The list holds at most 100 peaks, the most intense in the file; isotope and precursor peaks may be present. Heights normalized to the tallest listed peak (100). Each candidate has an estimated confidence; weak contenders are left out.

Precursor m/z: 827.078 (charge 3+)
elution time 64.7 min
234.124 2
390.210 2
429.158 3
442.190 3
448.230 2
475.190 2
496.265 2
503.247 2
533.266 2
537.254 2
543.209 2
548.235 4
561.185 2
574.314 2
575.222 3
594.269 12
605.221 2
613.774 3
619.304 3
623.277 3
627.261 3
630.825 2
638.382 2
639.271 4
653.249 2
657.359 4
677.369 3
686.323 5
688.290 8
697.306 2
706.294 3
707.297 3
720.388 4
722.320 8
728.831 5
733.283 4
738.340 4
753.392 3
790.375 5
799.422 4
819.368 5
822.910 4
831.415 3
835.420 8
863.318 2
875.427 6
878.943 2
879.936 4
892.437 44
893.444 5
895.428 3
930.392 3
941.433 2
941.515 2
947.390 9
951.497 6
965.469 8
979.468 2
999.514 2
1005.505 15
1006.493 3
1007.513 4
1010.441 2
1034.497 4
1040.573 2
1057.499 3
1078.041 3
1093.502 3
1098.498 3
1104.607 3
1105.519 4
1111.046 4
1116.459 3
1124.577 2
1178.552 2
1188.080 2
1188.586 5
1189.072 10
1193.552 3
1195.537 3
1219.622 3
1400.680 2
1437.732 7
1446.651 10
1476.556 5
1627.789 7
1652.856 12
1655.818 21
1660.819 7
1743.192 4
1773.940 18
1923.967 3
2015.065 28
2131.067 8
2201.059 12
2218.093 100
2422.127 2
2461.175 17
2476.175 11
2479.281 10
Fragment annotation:
ion	m/z
y3 +TNR	390.210
y5 +M(ox)G	594.269
y6 +Q	722.320
y7 +L	835.420
y8 +G	892.437
y9 +I	1005.505
y10 +V	1104.607
y15	1660.819
y16 +L	1773.940
y17^2 +Q	951.497
y19 +DN	2131.067
y20 +S	2218.093
b6	706.294
b7 +L	819.368
b15^2	822.910
y9-64	941.515
y16-17^2	878.943
y18-18^2	999.514
y20-17	2201.059
b5-17	561.185
b8-17	930.392
b10-17	1116.459
b15-17	1627.789
a2	234.124
b6 iso1	707.297
y8 iso1	893.444
Peptide: NFSDNQLQEGKNVIGLQM(ox)GTNR
Posterior probability: 99%
Molecular formula: C102H167N33O37S; Explained intensity: 45%; Protein: Transgelin-2 (TAGLN2, P37802); Protein positions: 161-182; Organism: Homo sapiens; Order not shown by the fragments: N1-F2, D4-N5, Q8-N12, M18-G19, T20-R22

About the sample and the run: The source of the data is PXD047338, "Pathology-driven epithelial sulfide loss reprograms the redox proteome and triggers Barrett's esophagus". The sample derives from Homo sapiens. Experimental condition: material: esophageal biopsy. Proteolytic enzyme: trypsin. Spectrometer: timsTOF Pro 2.